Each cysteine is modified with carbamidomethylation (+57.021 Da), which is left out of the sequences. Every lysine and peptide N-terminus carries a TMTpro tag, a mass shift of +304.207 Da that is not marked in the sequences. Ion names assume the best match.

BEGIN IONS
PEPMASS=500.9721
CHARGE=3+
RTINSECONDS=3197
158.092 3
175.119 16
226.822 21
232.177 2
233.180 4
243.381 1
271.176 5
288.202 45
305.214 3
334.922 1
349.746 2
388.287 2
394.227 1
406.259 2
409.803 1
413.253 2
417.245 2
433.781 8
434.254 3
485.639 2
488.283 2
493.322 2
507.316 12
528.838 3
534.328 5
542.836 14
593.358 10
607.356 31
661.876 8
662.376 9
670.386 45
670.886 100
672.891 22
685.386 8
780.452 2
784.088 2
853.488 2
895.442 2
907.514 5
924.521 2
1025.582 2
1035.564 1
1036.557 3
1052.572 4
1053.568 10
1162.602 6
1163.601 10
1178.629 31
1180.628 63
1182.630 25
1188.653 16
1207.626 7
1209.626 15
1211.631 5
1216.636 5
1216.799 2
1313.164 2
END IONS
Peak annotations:
- 175.119: y1 +R
- 288.202: y2 +L
- 417.245: y3 +E
- 488.283: y4 +A
- 534.328: y6++ +KF
- 434.254: b1 +E
- 433.781: b2++ +K
- 507.316: b3++ +F
- 542.836: b4++ +A
- 607.356: b5++ +E
- 158.092: y1-NH3
- 271.176: y2-NH3
- 406.259: a1
- 780.452: internal KFAE
- 305.214: intact tag
Candidate sequences:
1. EKFAELR: 99%
Mods: only the fixed ones; Elemental formula: C56[13C]14H115N13[15N]4O18; Mass error: -0.8 ppm; Intensity explained: 25%; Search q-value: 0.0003; Stretches of unproven order: none

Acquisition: enzyme=trypsin. Note that the instrument was Orbitrap Fusion Lumos.